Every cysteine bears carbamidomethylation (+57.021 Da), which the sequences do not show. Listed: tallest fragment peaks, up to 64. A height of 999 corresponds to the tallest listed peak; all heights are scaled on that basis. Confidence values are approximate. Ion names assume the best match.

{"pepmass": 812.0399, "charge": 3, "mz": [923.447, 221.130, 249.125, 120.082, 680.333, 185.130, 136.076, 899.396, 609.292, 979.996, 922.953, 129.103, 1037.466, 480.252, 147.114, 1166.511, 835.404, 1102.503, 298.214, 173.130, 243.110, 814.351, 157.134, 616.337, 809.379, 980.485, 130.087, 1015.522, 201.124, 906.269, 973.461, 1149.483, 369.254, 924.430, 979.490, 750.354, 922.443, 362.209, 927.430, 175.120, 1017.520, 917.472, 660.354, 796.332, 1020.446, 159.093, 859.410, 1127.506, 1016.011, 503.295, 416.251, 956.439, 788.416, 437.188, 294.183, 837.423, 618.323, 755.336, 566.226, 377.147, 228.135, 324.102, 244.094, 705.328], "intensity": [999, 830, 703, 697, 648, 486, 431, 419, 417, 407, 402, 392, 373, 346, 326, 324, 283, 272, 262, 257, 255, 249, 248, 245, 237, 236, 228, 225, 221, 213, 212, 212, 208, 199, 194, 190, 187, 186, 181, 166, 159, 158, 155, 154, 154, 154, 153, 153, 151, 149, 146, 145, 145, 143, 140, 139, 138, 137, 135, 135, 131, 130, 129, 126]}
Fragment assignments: y1 147.114, y4 480.252, y5 609.292, y6 680.333, y7 809.379, y9 1037.466, y10 1166.511, b2 249.125, b3 362.209, b6 814.351, b7 927.430, y1-H2O 129.103, y1-NH3 130.087, y4-CH4SO 416.251, y6-CH4SO 616.337, y9-CH4SO 973.461, y9-NH3 1020.446, y10-CH4SO 1102.503, y10-NH3 1149.483, b6-H2O 796.332, a2 221.130, int. AGN 243.110, int. CYI 437.188, imm. F 120.082, imm. Y 136.076
Assignment: TFIECYIAGNVENNEAESM[Oxidation]VK (0.99)
Modified residues: oxidation on M19
Chemical formula: C103H160N26O38S2
Mass error: +6.2 ppm
Matched intensity: 49%
Cleavages seen: 11 of 20
Precursor neutral mass: 2433.098 Da
Residues the ladder does not order: T1-F2, E4-Y6, A8-V11, S18-V20

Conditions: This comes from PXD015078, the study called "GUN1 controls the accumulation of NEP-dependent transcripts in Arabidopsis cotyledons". The biological source of the sample is Arabidopsis thaliana. Experimental condition: strain: Col-0; genotype: wild type; material: seedlings (cotyledons); treatment: lincomycin; time: 6 days after sowing; extract: soluble protein fraction. The digest was prepared with trypsin. Spectra from Q Exactive.